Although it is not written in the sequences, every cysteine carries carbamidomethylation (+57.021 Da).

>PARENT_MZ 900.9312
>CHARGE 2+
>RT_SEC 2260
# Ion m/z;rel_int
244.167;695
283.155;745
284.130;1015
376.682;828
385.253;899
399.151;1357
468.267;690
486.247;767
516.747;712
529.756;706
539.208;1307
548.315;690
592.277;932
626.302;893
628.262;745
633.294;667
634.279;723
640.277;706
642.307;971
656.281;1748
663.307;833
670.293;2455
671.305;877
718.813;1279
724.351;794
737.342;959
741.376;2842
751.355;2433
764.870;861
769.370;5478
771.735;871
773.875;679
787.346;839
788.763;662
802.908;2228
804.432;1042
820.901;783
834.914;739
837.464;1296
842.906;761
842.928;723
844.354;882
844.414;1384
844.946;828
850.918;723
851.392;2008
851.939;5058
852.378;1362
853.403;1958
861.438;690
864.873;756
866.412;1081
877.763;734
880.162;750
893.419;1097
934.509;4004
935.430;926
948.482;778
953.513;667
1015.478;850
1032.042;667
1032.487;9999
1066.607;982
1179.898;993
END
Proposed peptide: VPGEDGTLPPTQGS[+79.9663]PLR (85%)
Molecular formula: C74H122N21O29P; Precursor mass error: +1.3 ppm; Share of listed intensity explained: 48%; Backbone bonds with an ion: 6 of 16; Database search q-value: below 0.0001; Source protein: Little elongation complex subunit 1 (ICE1, Q9Y2F5); Residues: 242-258; Residues whose order the peaks leave open: P2-T7, P10-T11, Q12-S14, P15-R17
Ions assigned:
  1032.487 y9
  769.370 b8
  851.939 prec-H3PO4²⁺
  934.509 y9-H3PO4
  741.376 a8
  751.355 b8-H2O
  851.392 y16²⁺
  656.281 b7
  399.151 internal PGED
  837.464 y8-H3PO4
  866.412 b9
  737.342 y6
  935.430 y8
  385.253 y3
  1015.478 y9-NH3
  516.747 y9²⁺

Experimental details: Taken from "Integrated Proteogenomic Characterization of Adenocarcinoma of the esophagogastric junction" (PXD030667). Species: Homo sapiens. The proteins were cleaved with trypsin. What were the spectra measured on? autoflex.